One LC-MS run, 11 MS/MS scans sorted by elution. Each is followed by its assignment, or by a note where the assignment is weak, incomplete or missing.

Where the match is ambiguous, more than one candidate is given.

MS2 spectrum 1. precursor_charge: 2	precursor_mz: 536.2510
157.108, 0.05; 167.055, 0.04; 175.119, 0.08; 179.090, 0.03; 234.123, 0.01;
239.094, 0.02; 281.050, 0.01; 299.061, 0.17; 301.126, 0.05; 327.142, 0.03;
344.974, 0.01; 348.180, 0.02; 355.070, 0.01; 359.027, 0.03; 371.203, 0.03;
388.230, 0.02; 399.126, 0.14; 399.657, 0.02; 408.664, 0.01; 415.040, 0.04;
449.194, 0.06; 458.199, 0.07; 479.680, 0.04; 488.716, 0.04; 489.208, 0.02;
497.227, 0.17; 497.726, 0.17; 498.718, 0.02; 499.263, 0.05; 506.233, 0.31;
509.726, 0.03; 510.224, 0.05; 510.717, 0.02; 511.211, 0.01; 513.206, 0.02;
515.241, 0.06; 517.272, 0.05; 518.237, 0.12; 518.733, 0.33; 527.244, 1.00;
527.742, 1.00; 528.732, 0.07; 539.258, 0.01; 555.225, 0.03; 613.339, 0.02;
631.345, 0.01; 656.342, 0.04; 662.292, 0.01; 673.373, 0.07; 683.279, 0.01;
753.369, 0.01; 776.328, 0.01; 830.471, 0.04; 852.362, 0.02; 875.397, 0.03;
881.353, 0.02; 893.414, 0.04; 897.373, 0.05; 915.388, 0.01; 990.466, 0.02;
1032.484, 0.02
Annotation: y1-H2O = 157.108, y1 = 175.119, a2 = 234.123, y3-NH3 = 371.203, y3 = 388.230, b3 = 399.126, b6++ = 399.657, b7++ = 449.194, y4-H2O = 499.263, y4 = 517.272, precursor-H2O++ = 527.244, precursor-H2O++ isotope = 527.742, b4 = 555.225, y5-NH3 = 656.342, y5 = 673.373, b7 = 897.373
Top candidate: NFDRENVR + a sodium ion in place of a proton (+21.982 Da) (site open), probability 90%

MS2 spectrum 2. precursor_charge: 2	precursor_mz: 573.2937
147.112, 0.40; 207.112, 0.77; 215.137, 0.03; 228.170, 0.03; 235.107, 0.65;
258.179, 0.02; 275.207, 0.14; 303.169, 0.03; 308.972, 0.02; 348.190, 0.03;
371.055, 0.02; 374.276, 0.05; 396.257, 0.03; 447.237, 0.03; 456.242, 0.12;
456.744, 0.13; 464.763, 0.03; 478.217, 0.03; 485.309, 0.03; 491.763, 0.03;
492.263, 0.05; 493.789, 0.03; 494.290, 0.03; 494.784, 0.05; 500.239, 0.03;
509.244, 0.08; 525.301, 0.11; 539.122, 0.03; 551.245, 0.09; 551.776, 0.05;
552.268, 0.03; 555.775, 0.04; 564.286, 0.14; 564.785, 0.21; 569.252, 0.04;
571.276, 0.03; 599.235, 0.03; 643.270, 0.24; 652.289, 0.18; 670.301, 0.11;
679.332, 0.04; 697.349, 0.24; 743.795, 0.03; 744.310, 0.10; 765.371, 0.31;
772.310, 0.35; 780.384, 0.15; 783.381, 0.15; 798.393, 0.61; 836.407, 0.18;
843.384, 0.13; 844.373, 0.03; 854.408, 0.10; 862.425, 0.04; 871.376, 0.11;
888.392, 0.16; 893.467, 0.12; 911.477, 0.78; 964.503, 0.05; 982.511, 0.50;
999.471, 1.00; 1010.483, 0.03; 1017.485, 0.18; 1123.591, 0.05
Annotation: y1 = 147.112, a2 = 207.112, int LT = 215.137, int VK = 228.170, b2 = 235.107, y2-NH3 = 258.179, y2 = 275.207, b3 = 348.190, y3 = 374.276, y8-H2O++ = 447.237, y8++ = 456.242, y8++ isotope = 456.744, y9++ = 491.763, b9++ = 500.239, y4 = 525.301, precursor-H2O++ = 564.286, y6-H2O = 679.332, y6 = 697.349, a7 = 744.310, b7 = 772.310, y7-H2O = 780.384, y7 = 798.393, a8 = 843.384, b8 = 871.376, y8-H2O = 893.467, y8 = 911.477, y9-H2O = 964.503, y9 = 982.511, b9 = 999.471
Top candidate: YALTGDEVKK with a sodium ion in place of a proton (+21.982 Da) (unlocalised), probability 90%

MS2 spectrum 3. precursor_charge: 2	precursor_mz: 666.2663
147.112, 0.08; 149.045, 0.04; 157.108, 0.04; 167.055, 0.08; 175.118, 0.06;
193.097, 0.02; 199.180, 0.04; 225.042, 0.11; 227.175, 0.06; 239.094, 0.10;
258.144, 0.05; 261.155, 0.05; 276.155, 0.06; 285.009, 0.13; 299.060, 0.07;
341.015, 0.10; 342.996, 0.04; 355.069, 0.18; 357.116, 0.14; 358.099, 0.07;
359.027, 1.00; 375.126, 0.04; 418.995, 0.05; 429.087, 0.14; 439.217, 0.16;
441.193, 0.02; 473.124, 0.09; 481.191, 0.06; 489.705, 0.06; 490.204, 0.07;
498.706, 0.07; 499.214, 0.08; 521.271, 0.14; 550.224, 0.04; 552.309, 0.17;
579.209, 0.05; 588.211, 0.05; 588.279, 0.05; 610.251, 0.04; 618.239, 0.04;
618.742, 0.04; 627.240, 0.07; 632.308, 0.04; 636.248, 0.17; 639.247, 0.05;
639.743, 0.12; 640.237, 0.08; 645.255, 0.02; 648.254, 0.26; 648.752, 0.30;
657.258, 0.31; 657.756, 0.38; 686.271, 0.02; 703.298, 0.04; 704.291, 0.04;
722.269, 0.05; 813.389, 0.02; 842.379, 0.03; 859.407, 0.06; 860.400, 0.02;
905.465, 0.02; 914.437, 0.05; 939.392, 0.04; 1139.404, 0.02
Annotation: y1-H2O = 157.108, y1 = 175.118, a2 = 193.097, b3 = 358.099, b4 = 473.124, b9++ = 579.209, y4 = 588.279, precursor-H2O++ = 657.258, precursor-NH3++ = 657.756, y5-NH3 = 686.271, y5 = 703.298, y6-NH3 = 842.379, y6 = 859.407, b9-H2O = 1139.404
Top candidate: GYDDRDYYSR with a sodium ion in place of a proton (+21.982 Da); the site is not settled, probability 55%

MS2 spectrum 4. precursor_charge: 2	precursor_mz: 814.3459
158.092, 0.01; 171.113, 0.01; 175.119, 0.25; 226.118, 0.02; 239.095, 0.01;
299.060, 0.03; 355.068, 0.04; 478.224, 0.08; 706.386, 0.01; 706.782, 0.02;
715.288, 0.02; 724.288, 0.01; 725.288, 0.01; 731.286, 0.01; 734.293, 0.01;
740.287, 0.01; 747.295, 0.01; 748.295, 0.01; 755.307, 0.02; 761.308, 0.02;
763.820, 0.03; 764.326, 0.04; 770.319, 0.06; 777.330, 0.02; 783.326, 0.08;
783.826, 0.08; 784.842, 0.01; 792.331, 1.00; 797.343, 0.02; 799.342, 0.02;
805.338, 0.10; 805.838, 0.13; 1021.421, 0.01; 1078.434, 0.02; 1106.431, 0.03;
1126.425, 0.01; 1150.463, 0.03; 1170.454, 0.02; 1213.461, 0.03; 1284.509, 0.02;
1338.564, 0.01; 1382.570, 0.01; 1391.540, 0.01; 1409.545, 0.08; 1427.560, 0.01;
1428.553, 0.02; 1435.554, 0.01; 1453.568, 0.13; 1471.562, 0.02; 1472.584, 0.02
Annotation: nothing assigned
Top candidate: unknown

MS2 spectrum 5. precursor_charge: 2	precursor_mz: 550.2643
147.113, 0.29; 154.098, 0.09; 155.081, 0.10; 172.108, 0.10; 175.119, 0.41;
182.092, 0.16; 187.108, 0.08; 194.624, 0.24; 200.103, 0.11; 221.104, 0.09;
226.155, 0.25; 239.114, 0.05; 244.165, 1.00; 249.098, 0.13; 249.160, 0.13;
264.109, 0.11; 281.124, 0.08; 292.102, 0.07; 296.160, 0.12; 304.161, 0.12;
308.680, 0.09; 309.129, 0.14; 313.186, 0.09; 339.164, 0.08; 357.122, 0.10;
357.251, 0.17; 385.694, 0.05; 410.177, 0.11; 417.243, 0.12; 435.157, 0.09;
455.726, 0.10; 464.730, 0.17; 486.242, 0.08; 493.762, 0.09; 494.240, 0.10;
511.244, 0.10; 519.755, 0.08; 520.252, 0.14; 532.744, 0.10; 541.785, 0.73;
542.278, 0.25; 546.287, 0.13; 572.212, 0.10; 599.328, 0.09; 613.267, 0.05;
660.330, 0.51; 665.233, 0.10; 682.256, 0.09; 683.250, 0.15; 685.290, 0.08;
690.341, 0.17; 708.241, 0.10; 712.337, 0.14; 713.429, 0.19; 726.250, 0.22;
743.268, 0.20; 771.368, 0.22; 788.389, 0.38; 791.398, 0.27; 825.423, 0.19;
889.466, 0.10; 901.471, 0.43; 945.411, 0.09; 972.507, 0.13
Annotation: y1 = 147.113, y2-H2O = 226.155, y2 = 244.165, b2-NH3 = 292.102, b2 = 309.129, y3 = 357.251, b3 = 410.177, y8-H2O++ = 455.726, y8++ = 464.730, y6 = 690.341, b6-NH3 = 726.250, b6 = 743.268, y7 = 791.398
Top candidate: [Carbamyl]-QHTSMDLPK, probability 85%
PTMs: carbamylation on the N-terminus
Residues the ladder does not order: S4-D6

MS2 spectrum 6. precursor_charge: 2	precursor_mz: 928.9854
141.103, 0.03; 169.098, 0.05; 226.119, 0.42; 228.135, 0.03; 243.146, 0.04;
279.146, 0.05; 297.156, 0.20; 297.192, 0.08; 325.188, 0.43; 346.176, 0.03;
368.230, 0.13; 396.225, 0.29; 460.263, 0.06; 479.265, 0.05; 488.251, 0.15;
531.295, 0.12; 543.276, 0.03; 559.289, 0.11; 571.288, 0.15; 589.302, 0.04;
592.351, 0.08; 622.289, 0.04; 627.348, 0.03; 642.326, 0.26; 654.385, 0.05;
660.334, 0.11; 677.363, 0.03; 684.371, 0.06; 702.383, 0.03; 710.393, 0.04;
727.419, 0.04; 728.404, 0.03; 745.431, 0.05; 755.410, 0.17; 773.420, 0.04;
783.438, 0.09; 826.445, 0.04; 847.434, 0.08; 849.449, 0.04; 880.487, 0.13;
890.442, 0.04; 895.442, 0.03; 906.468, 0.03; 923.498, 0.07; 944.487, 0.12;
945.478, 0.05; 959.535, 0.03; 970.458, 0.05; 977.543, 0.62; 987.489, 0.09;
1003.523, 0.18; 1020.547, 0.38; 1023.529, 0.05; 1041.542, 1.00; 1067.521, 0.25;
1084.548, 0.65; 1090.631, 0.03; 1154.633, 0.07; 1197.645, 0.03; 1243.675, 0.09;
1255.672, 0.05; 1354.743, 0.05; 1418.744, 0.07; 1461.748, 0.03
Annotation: a2 = 141.103, b2 = 169.098, b3-H2O = 279.146, b3 = 297.156, int PQV = 325.188, a4 = 368.230, b4 = 396.225, int PQVY = 488.251, a5 = 531.295, b5 = 559.289, int PQVYT = 589.302, y5 = 622.289, b6-H2O = 642.326, b6 = 660.334, int PQVYTI = 702.383, a7 = 745.431, b7-H2O = 755.410, b7 = 773.420, y7-CH4SO = 826.445, y7 = 890.442, y8-CH4SO = 923.498, y8 = 987.489, y9-CH4SO = 1020.547, y9-NH3 = 1067.521, y9 = 1084.548, y12 = 1461.748
Top candidate: APQVYTIPPPK[Carbamyl]EQM[Oxidation]AK, probability 85%
PTMs: carbamylation on K11 and oxidation on M14
Residues the ladder does not order: A1-P2, P10-K11, E12-K16

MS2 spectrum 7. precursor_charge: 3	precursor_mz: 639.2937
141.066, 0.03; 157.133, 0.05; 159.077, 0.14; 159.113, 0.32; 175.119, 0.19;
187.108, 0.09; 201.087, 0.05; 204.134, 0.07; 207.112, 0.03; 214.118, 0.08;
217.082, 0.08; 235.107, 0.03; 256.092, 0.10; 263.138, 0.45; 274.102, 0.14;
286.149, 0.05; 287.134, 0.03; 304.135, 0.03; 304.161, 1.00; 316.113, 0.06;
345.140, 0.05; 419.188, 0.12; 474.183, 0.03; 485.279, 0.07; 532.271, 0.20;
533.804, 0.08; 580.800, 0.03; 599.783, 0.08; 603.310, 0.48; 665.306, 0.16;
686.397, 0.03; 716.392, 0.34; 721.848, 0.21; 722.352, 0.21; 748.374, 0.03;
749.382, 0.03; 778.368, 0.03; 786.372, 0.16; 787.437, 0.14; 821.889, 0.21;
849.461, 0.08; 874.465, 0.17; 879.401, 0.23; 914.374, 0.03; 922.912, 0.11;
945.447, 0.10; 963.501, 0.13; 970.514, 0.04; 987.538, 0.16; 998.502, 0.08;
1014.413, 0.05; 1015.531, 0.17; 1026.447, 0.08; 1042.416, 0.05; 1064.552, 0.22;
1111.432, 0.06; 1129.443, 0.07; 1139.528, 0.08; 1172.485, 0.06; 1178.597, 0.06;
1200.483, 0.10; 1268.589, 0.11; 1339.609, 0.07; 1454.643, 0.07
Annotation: nothing assigned
Top candidate: unidentified

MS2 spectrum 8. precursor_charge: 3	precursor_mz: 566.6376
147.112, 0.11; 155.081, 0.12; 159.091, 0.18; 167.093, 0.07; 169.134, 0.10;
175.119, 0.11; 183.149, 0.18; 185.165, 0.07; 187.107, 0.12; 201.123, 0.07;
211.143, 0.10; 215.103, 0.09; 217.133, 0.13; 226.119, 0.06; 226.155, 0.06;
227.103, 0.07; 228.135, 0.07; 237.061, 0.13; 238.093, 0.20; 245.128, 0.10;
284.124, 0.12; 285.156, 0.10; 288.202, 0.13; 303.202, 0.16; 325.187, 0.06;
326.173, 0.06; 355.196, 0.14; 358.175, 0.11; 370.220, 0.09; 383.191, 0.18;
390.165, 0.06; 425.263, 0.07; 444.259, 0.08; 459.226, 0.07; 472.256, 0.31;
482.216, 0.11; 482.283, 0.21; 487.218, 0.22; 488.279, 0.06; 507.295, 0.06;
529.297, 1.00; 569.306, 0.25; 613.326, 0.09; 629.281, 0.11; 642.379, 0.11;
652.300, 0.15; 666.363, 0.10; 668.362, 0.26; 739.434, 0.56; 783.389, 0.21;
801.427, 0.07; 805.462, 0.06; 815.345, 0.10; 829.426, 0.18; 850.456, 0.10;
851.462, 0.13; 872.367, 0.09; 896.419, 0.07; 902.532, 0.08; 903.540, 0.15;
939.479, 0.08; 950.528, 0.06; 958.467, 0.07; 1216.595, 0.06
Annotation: y1 = 147.112, b2 = 155.081, a3 = 226.155, int PEG = 284.124, y3 = 303.202, int PPY = 358.175, y7++ = 370.220, int PEGV = 383.191, int PYE = 390.165, a5 = 444.259, b5 = 472.256, int PPYE = 487.218, y5 = 529.297, b6 = 569.306, y11++ = 613.326, y6 = 642.379, b7 = 666.363, y7 = 739.434, a8 = 801.427, b8 = 829.426, b9 = 958.467
Top candidate: GPVFAPPYEPLPEGVK selected as M+1, probability 99%
PTMs: none
Residues the ladder does not order: G1-P2, V3-A5, P12-E13, G14-V15

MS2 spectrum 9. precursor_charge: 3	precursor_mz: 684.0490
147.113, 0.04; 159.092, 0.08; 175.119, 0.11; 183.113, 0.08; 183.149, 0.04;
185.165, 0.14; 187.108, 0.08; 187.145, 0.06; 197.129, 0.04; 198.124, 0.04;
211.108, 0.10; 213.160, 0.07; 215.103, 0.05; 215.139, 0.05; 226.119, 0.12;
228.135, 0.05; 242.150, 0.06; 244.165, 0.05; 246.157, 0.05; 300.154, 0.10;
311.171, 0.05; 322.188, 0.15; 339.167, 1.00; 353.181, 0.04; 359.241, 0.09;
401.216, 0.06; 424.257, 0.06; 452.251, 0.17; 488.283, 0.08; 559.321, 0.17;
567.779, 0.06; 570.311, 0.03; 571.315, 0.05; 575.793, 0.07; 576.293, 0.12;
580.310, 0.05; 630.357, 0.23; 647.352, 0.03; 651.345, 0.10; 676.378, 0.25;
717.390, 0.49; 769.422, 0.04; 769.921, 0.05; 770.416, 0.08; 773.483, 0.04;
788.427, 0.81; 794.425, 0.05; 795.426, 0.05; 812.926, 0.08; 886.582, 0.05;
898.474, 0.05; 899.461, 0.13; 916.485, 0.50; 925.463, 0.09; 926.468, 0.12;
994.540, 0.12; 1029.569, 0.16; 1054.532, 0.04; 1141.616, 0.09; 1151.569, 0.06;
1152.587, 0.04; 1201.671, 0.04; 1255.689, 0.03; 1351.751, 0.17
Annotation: imm W = 159.092, y1 = 175.119, a2 = 185.165, b2 = 213.160, y3 = 401.216, y10++ = 571.315, y5 = 630.357, y12++ = 676.378, y13++ = 769.422, y13++ isotope = 769.921, y13++ 2nd isotope = 770.416, y9 = 994.540, y10 = 1141.616, y12 = 1351.751
Top candidate: VLGELWPLFGGHLTKPER selected as M+1, probability 99%
PTMs: none
Residues the ladder does not order: V1-L2, G3-L5, P7-L8, G10-L13, T14-K15, P16-E17

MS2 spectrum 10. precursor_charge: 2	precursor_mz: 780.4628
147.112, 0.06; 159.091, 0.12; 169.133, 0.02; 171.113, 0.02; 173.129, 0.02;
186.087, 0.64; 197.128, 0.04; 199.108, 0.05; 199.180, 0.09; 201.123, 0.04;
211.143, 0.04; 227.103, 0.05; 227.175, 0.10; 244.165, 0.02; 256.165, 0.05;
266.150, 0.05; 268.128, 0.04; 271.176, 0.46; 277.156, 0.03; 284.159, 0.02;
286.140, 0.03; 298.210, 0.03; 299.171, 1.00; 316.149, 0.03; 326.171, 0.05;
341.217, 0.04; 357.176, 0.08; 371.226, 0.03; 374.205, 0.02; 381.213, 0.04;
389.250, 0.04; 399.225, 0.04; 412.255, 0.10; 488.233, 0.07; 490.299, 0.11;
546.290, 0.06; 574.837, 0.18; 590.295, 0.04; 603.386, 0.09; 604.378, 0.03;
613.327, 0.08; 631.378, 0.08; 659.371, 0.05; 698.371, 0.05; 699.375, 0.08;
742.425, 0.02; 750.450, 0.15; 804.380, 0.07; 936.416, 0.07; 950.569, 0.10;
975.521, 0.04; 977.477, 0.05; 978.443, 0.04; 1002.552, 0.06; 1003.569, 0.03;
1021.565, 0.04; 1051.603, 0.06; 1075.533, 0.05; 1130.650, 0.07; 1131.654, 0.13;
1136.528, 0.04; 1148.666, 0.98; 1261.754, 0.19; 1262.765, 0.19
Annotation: y1 = 147.112, int PT-CO = 171.113, int SI-CO = 173.129, b2 = 186.087, int PT = 199.108, int IL-CO = 199.180, int SI = 201.123, int LP = 211.143, int IL = 227.175, int PTS-H2O = 268.128, a3 = 271.176, int PTS = 286.140, int AIL = 298.210, b3 = 299.171, y3 = 389.250, int LPTS = 399.225, b4 = 412.255, y4 = 490.299, int PTSIF = 546.290, y10++ = 574.837, y5 = 603.386, y11++ = 631.378, int PTSIFL = 659.371, y6 = 750.450, y8 = 950.569, y10-H2O = 1130.650, y10 = 1148.666, y11 = 1261.754, y11 isotope = 1262.765
Top candidate: [Carbamyl]-AAILPTSIFLTNKK, probability 85%
PTMs: carbamylation on the N-terminus
Residues the ladder does not order: A1-A2, P5-T6, S7-I8, N12-K13

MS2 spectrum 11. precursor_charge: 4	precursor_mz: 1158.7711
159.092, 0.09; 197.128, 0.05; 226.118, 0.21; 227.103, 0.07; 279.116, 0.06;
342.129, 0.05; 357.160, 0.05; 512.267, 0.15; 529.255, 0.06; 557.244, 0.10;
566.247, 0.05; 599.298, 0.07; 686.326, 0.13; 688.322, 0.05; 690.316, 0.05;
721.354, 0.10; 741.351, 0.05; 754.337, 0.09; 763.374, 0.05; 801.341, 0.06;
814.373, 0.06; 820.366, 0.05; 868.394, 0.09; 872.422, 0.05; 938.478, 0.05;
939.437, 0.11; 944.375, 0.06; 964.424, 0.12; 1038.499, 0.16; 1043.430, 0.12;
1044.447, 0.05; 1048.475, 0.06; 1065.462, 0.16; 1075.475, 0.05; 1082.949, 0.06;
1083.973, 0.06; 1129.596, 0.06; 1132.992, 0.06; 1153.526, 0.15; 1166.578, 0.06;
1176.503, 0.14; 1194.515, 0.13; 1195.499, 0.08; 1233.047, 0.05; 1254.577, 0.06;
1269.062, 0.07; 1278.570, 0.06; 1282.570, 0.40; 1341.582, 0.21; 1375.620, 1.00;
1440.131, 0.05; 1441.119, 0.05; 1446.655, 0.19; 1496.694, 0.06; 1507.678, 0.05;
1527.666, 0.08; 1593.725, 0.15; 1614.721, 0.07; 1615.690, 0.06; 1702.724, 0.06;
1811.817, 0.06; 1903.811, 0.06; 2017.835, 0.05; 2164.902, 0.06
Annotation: imm W = 159.092, int PV = 197.128, int PQ = 226.118, int EP = 227.103, int DEP = 342.129, int PQM = 357.160, y4 = 512.267, a4 = 529.255, b4 = 557.244, y5 = 599.298, y6 = 686.326, b12++ = 690.316, b13++ = 754.337, y7 = 801.341, b7 = 868.394, b8 = 939.437, y8 = 964.424, b9 = 1038.499, b18++ = 1048.475, y9 = 1065.462, b19-NH3++ = 1075.475, y18++ = 1082.949, b19++ = 1083.973, b10 = 1153.526, y10-H2O = 1176.503, y10 = 1194.515, a11 = 1254.577, b11 = 1282.570, y11 = 1341.582, y25++ = 1440.131, y26++ = 1496.694, b13 = 1507.678, y12 = 1527.666, y13 = 1614.721, y17 = 2017.835, y18 = 2164.902
Top candidate: YQQHPVDAVDEPQMLTNEALSVFDSNSSWFETYDSSPMHK selected as M+2, probability 99%
PTMs: none
Residues the ladder does not order: Y1-H4, P5-D7, T16-E18, L20-V22, D24-S27, P37-K40

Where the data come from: Sample species: Rattus norvegicus. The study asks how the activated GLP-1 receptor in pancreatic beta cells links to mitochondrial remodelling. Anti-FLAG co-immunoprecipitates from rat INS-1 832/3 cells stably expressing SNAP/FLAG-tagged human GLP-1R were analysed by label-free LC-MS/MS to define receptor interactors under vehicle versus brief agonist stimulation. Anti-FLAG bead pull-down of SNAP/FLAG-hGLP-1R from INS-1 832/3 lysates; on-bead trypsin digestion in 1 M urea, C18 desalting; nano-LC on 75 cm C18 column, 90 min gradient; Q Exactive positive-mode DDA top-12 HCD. Conditions of this sample: material: beta cell line (insulinoma cells); extract: anti-FLAG co-immunoprecipitate, on-bead tryptic digest. Digestion of the proteins employed trypsin. The spectra come from Q Exactive, and fragmentation was by HCD.